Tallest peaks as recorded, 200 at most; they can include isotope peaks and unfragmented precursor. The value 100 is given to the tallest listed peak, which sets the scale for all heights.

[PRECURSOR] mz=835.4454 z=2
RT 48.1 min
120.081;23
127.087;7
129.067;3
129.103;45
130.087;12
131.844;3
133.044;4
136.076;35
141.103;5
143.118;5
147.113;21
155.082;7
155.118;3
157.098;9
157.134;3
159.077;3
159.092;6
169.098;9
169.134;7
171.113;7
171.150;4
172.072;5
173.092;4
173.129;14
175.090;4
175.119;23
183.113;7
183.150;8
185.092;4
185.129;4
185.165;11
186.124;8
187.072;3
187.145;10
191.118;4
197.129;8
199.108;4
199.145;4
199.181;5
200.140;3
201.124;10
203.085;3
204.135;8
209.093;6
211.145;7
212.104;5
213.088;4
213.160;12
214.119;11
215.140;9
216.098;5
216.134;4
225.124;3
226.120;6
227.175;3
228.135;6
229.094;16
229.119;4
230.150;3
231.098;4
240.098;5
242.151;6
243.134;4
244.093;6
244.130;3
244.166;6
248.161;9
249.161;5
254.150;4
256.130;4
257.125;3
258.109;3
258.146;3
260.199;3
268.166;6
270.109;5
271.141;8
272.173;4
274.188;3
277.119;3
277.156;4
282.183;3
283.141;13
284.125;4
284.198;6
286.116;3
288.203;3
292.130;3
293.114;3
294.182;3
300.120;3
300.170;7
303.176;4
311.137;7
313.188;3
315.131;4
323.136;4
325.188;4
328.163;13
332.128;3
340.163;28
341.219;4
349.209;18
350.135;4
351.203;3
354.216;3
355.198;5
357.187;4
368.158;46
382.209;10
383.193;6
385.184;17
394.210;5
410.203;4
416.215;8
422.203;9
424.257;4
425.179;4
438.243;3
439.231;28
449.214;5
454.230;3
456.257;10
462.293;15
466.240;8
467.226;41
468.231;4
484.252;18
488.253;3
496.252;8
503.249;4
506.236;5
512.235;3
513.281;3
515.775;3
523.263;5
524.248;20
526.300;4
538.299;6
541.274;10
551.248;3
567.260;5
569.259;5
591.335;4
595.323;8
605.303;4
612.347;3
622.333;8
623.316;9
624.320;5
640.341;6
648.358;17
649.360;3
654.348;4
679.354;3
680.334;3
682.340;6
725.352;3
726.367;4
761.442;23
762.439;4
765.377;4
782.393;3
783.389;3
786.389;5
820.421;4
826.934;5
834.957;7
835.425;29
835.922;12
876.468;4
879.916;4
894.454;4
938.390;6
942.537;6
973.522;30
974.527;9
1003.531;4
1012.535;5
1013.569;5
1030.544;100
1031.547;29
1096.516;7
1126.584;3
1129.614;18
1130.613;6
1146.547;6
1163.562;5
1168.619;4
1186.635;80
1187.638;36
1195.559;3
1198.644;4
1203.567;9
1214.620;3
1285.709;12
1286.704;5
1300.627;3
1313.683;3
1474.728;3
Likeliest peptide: GVGGNVGVGPDLGEITTK, 99%
Modifications: none
Molecular formula: C71H120N20O26
Error: +4.8 ppm
Matched intensity: 55%
Bonds covered: 16 of 17
Precursor neutral mass: 1668.876 Da
Residues the ladder does not order: G1-V2
Interpreted peaks:
147.113 → y1
248.161 → y2
349.209 → y3
462.293 → y4
591.335 → y5
648.358 → y6
761.442 → y7
876.468 → y8
973.522 → y9
1030.544 → y10
515.775 → y10 2+
1129.614 → y11
1186.635 → y12
1285.709 → y13
157.098 → b2
214.119 → b3
271.141 → b4
385.184 → b5
484.252 → b6
541.274 → b7
640.341 → b8
130.087 → y1-NH3
230.150 → y2-H2O
1012.535 → y10-H2O
1168.619 → y12-H2O
368.158 → b5-NH3
466.240 → b6-H2O
467.226 → b6-NH3
523.263 → b7-H2O
524.248 → b7-NH3
622.333 → b8-H2O
623.316 → b8-NH3
679.354 → b9-H2O
680.334 → b9-NH3
129.103 → a2
186.124 → a3
357.187 → a5
456.257 → a6
513.281 → a7
612.347 → a8
826.934 → precursor-NH3 2+
127.087 → internal-GP-CO
143.118 → internal-LG-CO
155.082 → internal-GP
159.077 → internal-GE-CO
171.113 → internal-LG
172.072 → internal-GN
185.092 → internal-PD-CO
187.072 → internal-GE
187.145 → internal-IT-CO
197.129 → internal-IT-H2O
201.124 → internal-DL-CO
213.088 → internal-PD
215.140 → internal-IT
225.124 → internal-EI-H2O
229.094 → internal-GGN
229.119 → internal-DL
243.134 → internal-EI
254.150 → internal-VGP
270.109 → internal-GPD
313.188 → internal-VGVG
328.163 → internal-VGGN
383.193 → internal-GPDL
512.235 → internal-PDLGE
468.231 → b6-NH3 isotope
624.320 → b8-NH3 isotope
649.360 → y6 isotope
762.439 → y7 isotope
974.527 → y9 isotope
1031.547 → y10 isotope
1130.613 → y11 isotope
1187.638 → y12 isotope
1286.704 → y13 isotope

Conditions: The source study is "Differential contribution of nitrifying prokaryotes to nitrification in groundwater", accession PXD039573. Conditions of this sample: material: groundwater filter biomass (0.2 µm); setting: karstic carbonate rock aquifer groundwater; extract: phenol-chloroform protein extract, in-gel tryptic digest. Enzymatic digestion was performed using trypsin. The spectra come from Q Exactive HF, and fragmentation was by HCD.